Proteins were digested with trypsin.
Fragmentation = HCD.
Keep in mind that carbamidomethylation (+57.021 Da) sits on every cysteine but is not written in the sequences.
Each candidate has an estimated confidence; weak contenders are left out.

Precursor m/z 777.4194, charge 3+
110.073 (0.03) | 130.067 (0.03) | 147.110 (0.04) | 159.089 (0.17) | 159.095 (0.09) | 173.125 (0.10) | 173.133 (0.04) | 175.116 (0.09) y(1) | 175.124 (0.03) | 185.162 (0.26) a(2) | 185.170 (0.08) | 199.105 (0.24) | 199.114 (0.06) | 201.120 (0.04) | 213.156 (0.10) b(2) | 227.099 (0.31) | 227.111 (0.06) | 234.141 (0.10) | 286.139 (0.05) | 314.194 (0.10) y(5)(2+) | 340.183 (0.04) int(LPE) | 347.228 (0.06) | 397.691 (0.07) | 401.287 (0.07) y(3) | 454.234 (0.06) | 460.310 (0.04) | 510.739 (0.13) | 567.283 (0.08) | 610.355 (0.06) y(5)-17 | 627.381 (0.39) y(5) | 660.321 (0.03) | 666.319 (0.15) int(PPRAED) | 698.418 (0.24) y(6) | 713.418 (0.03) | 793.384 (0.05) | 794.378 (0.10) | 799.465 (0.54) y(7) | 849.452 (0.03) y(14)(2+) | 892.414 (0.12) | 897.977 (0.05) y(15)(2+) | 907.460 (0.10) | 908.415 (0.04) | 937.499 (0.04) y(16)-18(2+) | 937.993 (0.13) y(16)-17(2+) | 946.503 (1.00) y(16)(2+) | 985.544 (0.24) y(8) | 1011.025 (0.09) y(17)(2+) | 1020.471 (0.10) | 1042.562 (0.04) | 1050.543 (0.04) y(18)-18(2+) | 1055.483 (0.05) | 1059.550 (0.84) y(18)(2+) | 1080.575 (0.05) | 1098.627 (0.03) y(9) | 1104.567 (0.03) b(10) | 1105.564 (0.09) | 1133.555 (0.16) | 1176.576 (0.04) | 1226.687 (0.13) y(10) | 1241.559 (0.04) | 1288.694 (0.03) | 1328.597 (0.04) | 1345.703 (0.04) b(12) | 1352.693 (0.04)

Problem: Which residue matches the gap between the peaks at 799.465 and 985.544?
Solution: The gap is 186.079, which matches tryptophan (W), residue mass 186.079.

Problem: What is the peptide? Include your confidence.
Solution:
* VLPEPPRAEDQLWTAPELLR (99%)

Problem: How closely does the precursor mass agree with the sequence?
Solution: With a calculated m/z of 777.4216, the error comes to -2.9 ppm.

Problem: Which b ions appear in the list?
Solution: b2, b10 and b12.

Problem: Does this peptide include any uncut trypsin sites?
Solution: The count is 1, after R7.